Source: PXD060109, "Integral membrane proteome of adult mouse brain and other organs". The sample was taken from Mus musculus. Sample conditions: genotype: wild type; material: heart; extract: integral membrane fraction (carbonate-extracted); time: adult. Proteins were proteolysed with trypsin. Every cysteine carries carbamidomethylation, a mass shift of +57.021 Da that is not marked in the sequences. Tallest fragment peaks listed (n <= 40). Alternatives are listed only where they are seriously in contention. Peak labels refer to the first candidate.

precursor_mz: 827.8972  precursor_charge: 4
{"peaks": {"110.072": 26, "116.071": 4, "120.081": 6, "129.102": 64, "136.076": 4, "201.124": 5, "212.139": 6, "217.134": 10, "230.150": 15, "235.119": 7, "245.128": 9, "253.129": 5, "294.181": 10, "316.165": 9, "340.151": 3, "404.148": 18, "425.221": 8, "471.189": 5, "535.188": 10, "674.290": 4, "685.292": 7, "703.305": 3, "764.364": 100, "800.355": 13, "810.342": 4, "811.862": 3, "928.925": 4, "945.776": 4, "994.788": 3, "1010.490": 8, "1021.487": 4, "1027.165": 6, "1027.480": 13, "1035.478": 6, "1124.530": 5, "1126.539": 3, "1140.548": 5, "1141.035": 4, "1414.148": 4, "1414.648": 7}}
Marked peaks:
y1 +P	116.071
y2 +H	253.129
y6	703.305
y7 +P	800.355
y9 +PL	1010.490
y10 +N	1124.530
y25³⁺	945.776
y26³⁺ +F	994.788
b2 +TK	230.150
y2-H2O	235.119
y6-H2O	685.292
b2-H2O	212.139
b20-H2O²⁺	1141.035
internal PFA	316.165
internal PFAWGD	674.290
immonium H	110.072
immonium F	120.081
immonium Y	136.076
ID: TKPFAWGDGNHT[Formyl]LFHNPHVNPLPTGYEHP
Conf.: 30%